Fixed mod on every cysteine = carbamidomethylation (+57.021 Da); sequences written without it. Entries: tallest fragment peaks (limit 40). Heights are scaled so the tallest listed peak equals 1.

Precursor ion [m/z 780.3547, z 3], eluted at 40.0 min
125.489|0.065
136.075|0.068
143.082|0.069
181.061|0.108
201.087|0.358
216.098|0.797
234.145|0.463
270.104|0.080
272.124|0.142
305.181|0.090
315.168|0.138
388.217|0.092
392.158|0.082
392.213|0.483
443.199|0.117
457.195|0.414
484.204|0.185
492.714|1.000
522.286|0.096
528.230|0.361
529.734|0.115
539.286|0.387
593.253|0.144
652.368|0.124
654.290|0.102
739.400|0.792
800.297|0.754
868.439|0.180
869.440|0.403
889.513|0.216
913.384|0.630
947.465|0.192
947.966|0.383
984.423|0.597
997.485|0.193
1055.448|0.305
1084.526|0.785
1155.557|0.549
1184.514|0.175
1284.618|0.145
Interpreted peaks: 234.145 (y2 +SK) | 305.181 (y3 +A) | 392.213 (y4 +S) | 539.286 (y5 +F) | 652.368 (y6 +L) | 739.400 (y7 +S) | 868.439 (y8 +E) | 997.485 (y9 +E) | 1084.526 (y10 +S) | 1155.557 (y11 +A) | 1284.618 (y12 +E) | 800.297 (b7) | 913.384 (b8 +L) | 457.195 (b8^2+) | 984.423 (b9 +A) | 492.714 (b9^2+) | 1055.448 (b10 +A) | 528.230 (b10^2+) | 1184.514 (b11 +E) | 484.204 (b9-17^2+) | 143.082 (int AA) | 201.087 (int AE) | 272.124 (int AAE)
Top hit: M(+15.99)ENHNSALAAEASEESLFSASK
Match probability: 99%
PTMs: oxidation on M1
Calculated monoisotopic mass: 2338.0383 Da
Explained intensity: 74%
Backbone bonds with an ion: 14 of 21
Protein: Heat shock transcription factor, Y-linked (HSFY1, Q96LI6)
Location: 222-243
Protein's organism: Homo sapiens
Order taken from the database: M1-A7, S21-K22

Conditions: Source species: Homo sapiens. Fragmented using HCD.